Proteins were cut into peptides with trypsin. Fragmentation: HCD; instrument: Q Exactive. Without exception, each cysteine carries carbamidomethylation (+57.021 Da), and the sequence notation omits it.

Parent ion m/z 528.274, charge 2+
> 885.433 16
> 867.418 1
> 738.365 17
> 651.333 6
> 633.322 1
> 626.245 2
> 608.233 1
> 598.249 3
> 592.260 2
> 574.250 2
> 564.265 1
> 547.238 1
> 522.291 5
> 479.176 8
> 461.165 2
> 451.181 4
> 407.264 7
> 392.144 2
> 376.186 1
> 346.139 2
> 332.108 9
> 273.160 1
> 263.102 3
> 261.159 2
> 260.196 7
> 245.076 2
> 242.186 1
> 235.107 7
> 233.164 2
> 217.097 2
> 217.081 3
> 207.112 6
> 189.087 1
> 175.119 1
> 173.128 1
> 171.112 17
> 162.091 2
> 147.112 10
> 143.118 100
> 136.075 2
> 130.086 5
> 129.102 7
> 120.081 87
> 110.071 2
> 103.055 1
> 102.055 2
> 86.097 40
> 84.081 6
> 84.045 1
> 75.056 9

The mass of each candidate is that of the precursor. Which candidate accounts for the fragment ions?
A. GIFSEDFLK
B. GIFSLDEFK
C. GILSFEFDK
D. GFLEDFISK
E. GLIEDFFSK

Answer: A

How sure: confident
Identified fragments: 84.045 E-H2O immonium, 84.081 K-NH3 immonium, 86.097 L/I immonium, 102.055 E immonium, 120.081 F immonium, 129.102 y1-H2O+, 130.086 y1-NH3+, 143.118 a2+, 147.112 y1+, 171.112 b2+, 189.087 int. SE-CO, 207.112 int. FS-CO, 217.081 int. SE, 217.097 int. FS-H2O, 233.164 int. IF-CO, 235.107 int. FS, 242.186 y2-H2O+, 245.076 int. ED, 260.196 y2+, 261.159 int. IF, 263.102 int. DF, 332.108 int. SED, 376.186 int. DFL, 392.144 int. EDF, 407.264 y3+, 479.176 int. FSED, 522.291 y4+, 633.322 y5-H2O+, 651.333 y5+, 738.365 y6+, 867.418 y7-H2O+, 885.433 y7+